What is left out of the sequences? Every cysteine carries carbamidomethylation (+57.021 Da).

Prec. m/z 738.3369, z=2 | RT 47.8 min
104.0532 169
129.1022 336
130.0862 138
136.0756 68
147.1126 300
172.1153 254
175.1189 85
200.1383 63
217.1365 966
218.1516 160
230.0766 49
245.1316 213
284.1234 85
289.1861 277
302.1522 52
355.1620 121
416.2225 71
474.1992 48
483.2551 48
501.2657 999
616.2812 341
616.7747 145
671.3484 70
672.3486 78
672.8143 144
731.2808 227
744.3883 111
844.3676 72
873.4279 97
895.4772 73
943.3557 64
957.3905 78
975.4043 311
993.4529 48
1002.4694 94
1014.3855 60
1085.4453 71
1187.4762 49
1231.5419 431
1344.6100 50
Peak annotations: imm(M) = 104.05 | y1-H2O = 129.10 | y1-NH3 = 130.09 | y1 = 147.11 | y2-H2O = 200.14 | a2 = 217.14 | y2 = 218.15 | internal-GGD = 230.08 | b2 = 245.13 | internal-PDA = 284.12 | y3 = 289.19 | b3 = 302.15 | internal-PDAA = 355.16 | b5 = 474.20 | y5-H2O = 483.26 | y5 = 501.27 | y12(2+) = 616.28 | y13(2+) = 672.81 | y7 = 744.39 | y8 = 873.43 | b9-H2O = 957.39 | b9 = 975.40 | y9 = 1002.47 | b11 = 1187.48 | y12 = 1231.54 | y13 = 1344.61
Call: MLGGDEEKDPDAAK
Estimated confidence: 99%
Mods: none
Mass error: -1.2 ppm
Explained intensity: 81%
Neutral mass: 1474.659 Da
Residues the ladder does not order: G4-D5, K8-D9, P10-D11

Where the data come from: The study covers Macaca mulatta and Rattus norvegicus. The sample: material: dorsolateral prefrontal cortex; time: 28.6 years of age; age group: aged; extract: heat-stable fraction, total lysate (unenriched). Digest: trypsin. Mass spectrometer used: Q Exactive.